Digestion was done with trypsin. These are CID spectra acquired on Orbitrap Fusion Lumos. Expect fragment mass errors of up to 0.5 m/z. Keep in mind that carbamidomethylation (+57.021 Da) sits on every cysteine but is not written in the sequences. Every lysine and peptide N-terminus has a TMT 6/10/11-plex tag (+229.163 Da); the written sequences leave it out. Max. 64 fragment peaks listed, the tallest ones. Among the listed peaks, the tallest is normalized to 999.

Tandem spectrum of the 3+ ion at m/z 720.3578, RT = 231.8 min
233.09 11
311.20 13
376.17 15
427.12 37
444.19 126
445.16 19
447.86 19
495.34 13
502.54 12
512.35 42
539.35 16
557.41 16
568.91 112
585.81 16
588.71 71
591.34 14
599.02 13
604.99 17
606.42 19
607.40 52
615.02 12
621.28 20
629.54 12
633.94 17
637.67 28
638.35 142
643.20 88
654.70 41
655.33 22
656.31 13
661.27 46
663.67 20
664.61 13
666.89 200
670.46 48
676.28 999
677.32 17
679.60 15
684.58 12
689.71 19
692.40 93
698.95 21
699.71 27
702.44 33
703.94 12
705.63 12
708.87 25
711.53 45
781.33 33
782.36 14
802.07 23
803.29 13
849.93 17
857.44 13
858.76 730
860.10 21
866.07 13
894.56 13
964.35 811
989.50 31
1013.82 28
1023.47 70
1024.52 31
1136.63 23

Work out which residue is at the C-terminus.
Aspartate, D.

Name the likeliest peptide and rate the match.
1. SYWDLEFPHPTLPNVD	0.99

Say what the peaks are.
444.19 = y4 | 989.50 = y9 | 1136.63 = y10 | 568.91 = y10^2 | 781.33 = b4 | 1023.47 = b6 | 802.07 = b11^2 | 858.76 = b12^2 | 964.35 = b14^2 | 1013.82 = b15^2 | 427.12 = y4-NH3 | 638.35 = a3 | 445.16 = y4 isotope | 782.36 = b4 isotope | 1024.52 = b6 isotope